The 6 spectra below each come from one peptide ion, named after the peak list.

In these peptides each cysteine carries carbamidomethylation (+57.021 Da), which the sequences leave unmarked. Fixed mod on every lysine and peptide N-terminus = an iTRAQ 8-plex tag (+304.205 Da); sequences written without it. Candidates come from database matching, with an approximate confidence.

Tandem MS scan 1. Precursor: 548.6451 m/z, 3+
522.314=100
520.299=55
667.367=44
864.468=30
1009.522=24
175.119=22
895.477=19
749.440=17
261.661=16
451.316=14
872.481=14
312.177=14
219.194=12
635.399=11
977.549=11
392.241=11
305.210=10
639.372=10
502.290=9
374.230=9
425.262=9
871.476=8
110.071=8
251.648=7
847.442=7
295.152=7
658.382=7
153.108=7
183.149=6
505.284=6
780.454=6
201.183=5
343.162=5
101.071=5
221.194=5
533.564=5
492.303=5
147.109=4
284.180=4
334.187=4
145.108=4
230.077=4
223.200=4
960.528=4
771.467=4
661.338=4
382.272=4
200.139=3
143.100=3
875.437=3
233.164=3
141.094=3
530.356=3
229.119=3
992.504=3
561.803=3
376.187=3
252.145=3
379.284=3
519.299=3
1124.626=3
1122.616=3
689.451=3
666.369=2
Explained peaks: [(175.119, "y1 +R"), (312.177, "y2 +H"), (425.262, "y3 +I"), (522.314, "y4 +P"), (261.661, "y4++"), (635.399, "y5 +L"), (749.440, "y6 +N"), (864.468, "y7 +D"), (977.549, "y8 +L"), (1124.626, "y9 +F"), (392.241, "b1 +S"), (520.299, "b2 +Q"), (667.367, "b3 +F"), (780.454, "b4 +L"), (895.477, "b5 +D"), (1009.522, "b6 +N"), (1122.616, "b7 +L"), (295.152, "y2-NH3"), (505.284, "y4-NH3"), (847.442, "y7-NH3"), (960.528, "y8-NH3"), (502.290, "b2-H2O"), (992.504, "b6-NH3"), (492.303, "a2"), (639.372, "a3"), (229.119, "int. LD"), (230.077, "int. DN"), (343.162, "int. LDN"), (376.187, "int. FLD"), (101.071, "immonium Q"), (110.071, "immonium H"), (305.210, "cleaved tag")]
Ranked matches:
1. SQFLDNLPIHR	very high
Molecular formula: C67[13C]7H118N21[15N]O20; Protein's organism: Phaeodactylum tricornutum; Residues whose order the peaks leave open: none

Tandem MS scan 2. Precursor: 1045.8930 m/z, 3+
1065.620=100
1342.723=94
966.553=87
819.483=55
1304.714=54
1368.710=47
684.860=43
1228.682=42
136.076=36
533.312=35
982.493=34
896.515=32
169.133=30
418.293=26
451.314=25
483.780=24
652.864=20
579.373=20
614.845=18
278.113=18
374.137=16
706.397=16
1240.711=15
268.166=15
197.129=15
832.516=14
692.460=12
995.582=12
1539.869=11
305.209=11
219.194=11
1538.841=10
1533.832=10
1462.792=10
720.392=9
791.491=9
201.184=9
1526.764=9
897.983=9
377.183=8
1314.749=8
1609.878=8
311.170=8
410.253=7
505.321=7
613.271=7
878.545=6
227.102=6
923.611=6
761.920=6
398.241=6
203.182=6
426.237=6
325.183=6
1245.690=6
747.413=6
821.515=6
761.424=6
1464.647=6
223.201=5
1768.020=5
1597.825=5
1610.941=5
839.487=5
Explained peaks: [(451.314, "y1 +K"), (579.373, "y2 +Q"), (692.460, "y3 +L"), (839.487, "y4 +M(ox)"), (896.515, "y5 +G"), (995.582, "y6 +V"), (1368.710, "y9 +PEM(ox)"), (684.860, "y9++"), (1526.764, "y11 +GT"), (1597.825, "y12 +A"), (418.293, "b1 +L"), (505.321, "b2 +S"), (706.397, "b5 +SGG"), (819.483, "b6 +L"), (966.553, "b7 +F"), (1065.620, "b8 +V"), (1228.682, "b9 +Y"), (1342.723, "b10 +N"), (1538.841, "b12 +PV"), (1609.878, "b13 +A"), (832.516, "y5-CH4SO"), (1304.714, "y9-CH4SO"), (652.864, "y9-CH4SO++"), (791.491, "a6"), (169.133, "int. PV-CO"), (197.129, "int. PV"), (227.102, "int. PE"), (268.166, "int. PVA"), (278.113, "int. YN"), (311.170, "int. NPV"), (325.183, "int. PVAG"), (374.137, "int. PEM(ox)"), (136.076, "immonium Y"), (305.209, "cleaved tag")]
Ranked matches:
1. LSSGGLFVYNPVAGTPEM(ox)VGM(ox)LQK	very high
Molecular formula: C126[13C]14H227N33[15N]2O41S2; Protein's organism: Phaeodactylum tricornutum; Residues whose order the peaks leave open: S3-G5, P11-V12, G14-T15, P16-M18

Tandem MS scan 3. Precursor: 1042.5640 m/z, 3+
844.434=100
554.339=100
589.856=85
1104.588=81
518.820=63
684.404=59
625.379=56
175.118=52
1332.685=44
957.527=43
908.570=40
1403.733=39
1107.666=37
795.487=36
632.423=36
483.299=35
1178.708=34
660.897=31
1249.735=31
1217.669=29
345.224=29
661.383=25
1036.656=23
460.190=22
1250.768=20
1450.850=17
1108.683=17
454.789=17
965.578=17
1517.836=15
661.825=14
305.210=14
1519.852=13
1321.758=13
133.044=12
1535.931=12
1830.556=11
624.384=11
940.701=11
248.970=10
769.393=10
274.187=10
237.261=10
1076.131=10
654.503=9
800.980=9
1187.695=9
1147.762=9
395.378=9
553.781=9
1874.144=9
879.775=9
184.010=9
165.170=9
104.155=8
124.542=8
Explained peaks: [(175.118, "y1 +R"), (274.187, "y2 +V"), (345.224, "y3 +A"), (684.404, "y6 +PLE"), (844.434, "y7 +C"), (957.527, "y8 +L"), (1104.588, "y9 +F"), (1217.669, "y10 +I"), (1332.685, "y11 +D"), (1403.733, "y12 +A"), (632.423, "b3 +TII"), (795.487, "b4 +Y"), (908.570, "b5 +I"), (965.578, "b6 +G"), (1107.666, "b8 +AA"), (1178.708, "b9 +A"), (1249.735, "b10 +A"), (133.044, "immonium C(cam)"), (305.210, "cleaved tag")]
Ranked matches:
1. TIIYIGAAAAAECIADIFLCPLEAVR	very high
Molecular formula: C134[13C]7H229N34[15N]O40S2; Protein's organism: Phaeodactylum tricornutum; Residues whose order the peaks leave open: T1-I3, A11-I14, P21-E23

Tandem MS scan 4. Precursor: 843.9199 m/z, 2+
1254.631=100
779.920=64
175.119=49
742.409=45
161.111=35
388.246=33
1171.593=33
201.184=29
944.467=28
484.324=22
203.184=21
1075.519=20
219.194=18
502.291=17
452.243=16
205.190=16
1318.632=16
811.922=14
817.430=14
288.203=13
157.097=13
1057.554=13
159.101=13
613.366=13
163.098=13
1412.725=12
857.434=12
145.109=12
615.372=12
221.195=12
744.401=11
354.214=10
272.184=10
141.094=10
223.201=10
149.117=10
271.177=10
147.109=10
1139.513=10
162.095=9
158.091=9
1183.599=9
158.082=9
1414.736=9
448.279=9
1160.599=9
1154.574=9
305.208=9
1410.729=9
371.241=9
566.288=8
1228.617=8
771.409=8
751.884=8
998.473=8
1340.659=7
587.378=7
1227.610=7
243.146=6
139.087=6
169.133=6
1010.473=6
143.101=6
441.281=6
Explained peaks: [(175.119, "y1 +R"), (288.203, "y2 +I"), (452.243, "b1 +M(ox)"), (566.288, "b2 +N"), (1010.473, "b6"), (1139.513, "b7 +E"), (158.091, "y1-NH3"), (271.177, "y2-NH3"), (371.241, "y3-CH4SO"), (484.324, "y4-CH4SO"), (613.366, "y5-CH4SO"), (742.409, "y6-CH4SO"), (857.434, "y7-CH4SO"), (944.467, "y8-CH4SO"), (1057.554, "y9-CH4SO"), (1171.593, "y10-CH4SO"), (502.291, "b2-CH4SO"), (615.372, "b3-CH4SO"), (817.430, "b5-CH4SO"), (1075.519, "b7-CH4SO"), (811.922, "p-CH4SO++")]
Ranked matches:
1. M(ox)NLSDEEIM(ox)IR	high
Molecular formula: C62[13C]7H119N18[15N]O25S2; Protein's organism: Phaeodactylum tricornutum; Residues whose order the peaks leave open: L3-E6, I8-M9

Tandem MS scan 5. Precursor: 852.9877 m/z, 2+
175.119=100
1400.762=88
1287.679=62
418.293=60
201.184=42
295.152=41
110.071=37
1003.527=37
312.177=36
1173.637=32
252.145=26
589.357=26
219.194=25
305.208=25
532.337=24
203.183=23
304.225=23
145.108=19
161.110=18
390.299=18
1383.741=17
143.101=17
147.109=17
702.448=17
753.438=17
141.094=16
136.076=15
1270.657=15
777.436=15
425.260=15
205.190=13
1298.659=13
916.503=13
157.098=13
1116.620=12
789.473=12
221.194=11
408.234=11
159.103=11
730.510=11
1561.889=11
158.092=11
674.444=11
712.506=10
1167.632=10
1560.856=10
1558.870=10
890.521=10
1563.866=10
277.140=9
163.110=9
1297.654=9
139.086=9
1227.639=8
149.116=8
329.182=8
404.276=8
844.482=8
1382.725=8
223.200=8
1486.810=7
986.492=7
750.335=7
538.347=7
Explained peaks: [(175.119, "y1 +R"), (312.177, "y2 +H"), (425.260, "y3 +I"), (538.347, "y4 +L"), (753.438, "y6 +SQ"), (916.503, "y7 +Y"), (1003.527, "y8 +S"), (1116.620, "y9 +I"), (1173.637, "y10 +G"), (1287.679, "y11 +N"), (418.293, "b1 +L"), (532.337, "b2 +N"), (589.357, "b3 +G"), (702.448, "b4 +I"), (789.473, "b5 +S"), (1167.632, "b8 +YSQ"), (158.092, "y1-NH3"), (295.152, "y2-NH3"), (408.234, "y3-NH3"), (986.492, "y8-NH3"), (1270.657, "y11-NH3"), (390.299, "a1"), (844.482, "p-NH3++"), (329.182, "int. SQL"), (110.071, "immonium H"), (136.076, "immonium Y")]
Ranked matches:
1. LNGISYSQLIHR	very high
Molecular formula: C69[13C]7H125N22[15N]O21; Protein's organism: Phaeodactylum tricornutum; Residues whose order the peaks leave open: S7-Q8

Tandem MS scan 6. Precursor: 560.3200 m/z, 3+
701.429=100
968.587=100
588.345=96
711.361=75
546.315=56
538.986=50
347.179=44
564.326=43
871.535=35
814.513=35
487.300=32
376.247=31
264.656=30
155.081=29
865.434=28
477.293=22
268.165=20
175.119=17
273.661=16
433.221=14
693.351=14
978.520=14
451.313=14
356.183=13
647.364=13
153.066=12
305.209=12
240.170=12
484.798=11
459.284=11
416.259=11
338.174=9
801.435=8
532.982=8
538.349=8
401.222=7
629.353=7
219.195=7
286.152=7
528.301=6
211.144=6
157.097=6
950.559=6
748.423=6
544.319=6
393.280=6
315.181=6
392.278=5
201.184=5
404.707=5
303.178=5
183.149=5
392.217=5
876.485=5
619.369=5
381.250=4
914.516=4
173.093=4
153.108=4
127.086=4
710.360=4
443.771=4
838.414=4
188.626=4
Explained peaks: [(175.119, "y1 +R"), (303.178, "y2 +Q"), (416.259, "y3 +L"), (487.300, "y4 +A"), (588.345, "y5 +T"), (701.429, "y6 +L"), (814.513, "y7 +L"), (871.535, "y8 +G"), (968.587, "y9 +P"), (484.798, "y9++"), (376.247, "b1 +A"), (477.293, "b2 +T"), (564.326, "b3 +S"), (711.361, "b4 +M(ox)"), (865.434, "b6 +PG"), (978.520, "b7 +L"), (286.152, "y2-NH3"), (459.284, "b2-H2O"), (546.315, "b3-H2O"), (647.364, "b4-CH4SO"), (693.351, "b4-H2O"), (801.435, "b6-CH4SO"), (538.986, "p-CH4SO+++"), (127.086, "int. PG-CO"), (155.081, "int. PG"), (173.093, "int. TA"), (268.165, "int. PGL"), (381.250, "int. PGLL")]
Ranked matches:
1. ATSM(ox)PGLLTALQR	very high
Molecular formula: C65[13C]7H127N20[15N]O22S; Protein's organism: Phaeodactylum tricornutum; Residues whose order the peaks leave open: none

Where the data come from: The material is from Phaeodactylum tricornutum. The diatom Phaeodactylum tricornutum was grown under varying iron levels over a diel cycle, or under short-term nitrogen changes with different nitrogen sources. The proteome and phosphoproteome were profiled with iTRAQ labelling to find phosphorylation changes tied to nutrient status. Protease used: trypsin. Instrument | LTQ Orbitrap Velos.